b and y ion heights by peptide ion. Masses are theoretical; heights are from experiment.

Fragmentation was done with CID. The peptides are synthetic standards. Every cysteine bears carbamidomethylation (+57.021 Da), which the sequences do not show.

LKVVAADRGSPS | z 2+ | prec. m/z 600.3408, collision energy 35
203.10, int 20 [y2]
242.19, int 24 [b2]
341.25, int 24 [b3]
345.16, int 1 [y7++]
347.16, int 2 [y4]
427.27, int 2 [b8++]
440.32, int 19 [b4]
479.75, int 2 [y10++]
499.29, int 14 [b10++]
503.26, int 14 [y5]
511.36, int 17 [b5]
543.80, int 22 [y11++]
547.82, int 43 [b11++]
582.40, int 57 [b6]
618.28, int 17 [y6]
689.32, int 42 [y7]
697.42, int 10 [b7]
760.36, int 71 [y8]
853.53, int 6 [b8]
859.43, int 84 [y9]
910.55, int 3 [b9]
958.50, int 100 [y10]
997.58, int 61 [b10]

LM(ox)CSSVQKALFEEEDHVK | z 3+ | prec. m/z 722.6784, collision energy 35
246.18, int 2 [y2]
261.13, int 4 [b2]
383.24, int 6 [y3]
421.16, int 2 [b3]
498.27, int 4 [y4]
508.19, int 3 [b4]
511.24, int 12 [b9++]
516.74, int 6 [y8++]
567.79, int 8 [b10++]
573.28, int 5 [y9++]
595.22, int 2 [b5]
608.80, int 4 [y10++]
627.31, int 10 [y5]
641.32, int 5 [b11++]
672.84, int 3 [y11++]
694.29, int 12 [b6]
705.84, int 21 [b12++]
736.87, int 4 [y12++]
756.35, int 12 [y6]
770.36, int 4 [b13++]
786.41, int 4 [y13++]
822.35, int 6 [b7]
829.92, int 6 [y14++]
834.88, int 1 [b14++]
873.44, int 26 [y15++]
885.39, int 22 [y7]
892.40, int 4 [b15++]
950.44, int 2 [b8]
953.45, int 100 [y16++]
960.93, int 8 [b16++]
1010.46, int 14 [b17++]
1021.48, int 4 [b9]
1026.97, int 6 [y17++]
1032.46, int 34 [y8]
1134.56, int 6 [b10]
1145.55, int 8 [y9]
1216.58, int 2 [y10]
1281.63, int 1 [b11]

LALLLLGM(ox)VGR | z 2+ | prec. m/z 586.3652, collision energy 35
175.12, int 3 [y1]
185.13, int 2 [b2]
232.14, int 10 [y2]
298.21, int 11 [b3]
331.21, int 13 [y3]
411.30, int 19 [b4]
437.76, int 1 [y8++]
478.24, int 14 [y4]
494.30, int 32 [y9++]
524.38, int 45 [b5]
529.82, int 3 [y10++]
535.27, int 100 [y5]
637.46, int 68 [b6]
648.35, int 48 [y6]
694.49, int 10 [b7]
761.43, int 31 [y7]
841.52, int 12 [b8]
874.52, int 11 [y8]
940.59, int 17 [b9]
987.60, int 4 [y9]
997.61, int 14 [b10]

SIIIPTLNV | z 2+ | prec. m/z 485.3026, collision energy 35
201.12, int 3 [b2]
232.13, int 4 [y2]
314.21, int 16 [b3]
345.21, int 2 [y3]
427.29, int 97 [b4]
446.26, int 6 [y4]
524.34, int 14 [b5]
543.31, int 100 [y5]
625.39, int 3 [b6]
656.40, int 6 [y6]
738.48, int 6 [b7]
769.48, int 11 [y7]
852.52, int 11 [b8]

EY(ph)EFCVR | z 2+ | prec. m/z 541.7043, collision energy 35
175.12, int 16 [y1]
274.19, int 44 [y2]
355.67, int 2 [y5++]
373.08, int 4 [b2]
434.22, int 100 [y3]
477.18, int 2 [y6++]
502.12, int 3 [b3]
581.29, int 41 [y4]
649.19, int 3 [b4]
710.33, int 17 [y5]
908.29, int 3 [b6]
953.36, int 1 [y6]

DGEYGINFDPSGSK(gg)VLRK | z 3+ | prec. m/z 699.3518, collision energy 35
302.10, int 11 [b3]
303.21, int 2 [y2]
465.16, int 8 [b4]
522.18, int 5 [b5]
543.32, int 19 [y9++]
600.84, int 7 [y10++]
635.27, int 14 [b6]
674.37, int 25 [y11++]
731.39, int 60 [y12++]
749.31, int 2 [b7]
787.94, int 24 [y13++]
816.45, int 78 [y14++]
896.38, int 1 [b8]
897.98, int 100 [y15++]
962.50, int 3 [y16++]
975.47, int 1 [b17++]
1011.41, int 2 [b9]
1085.64, int 2 [y9]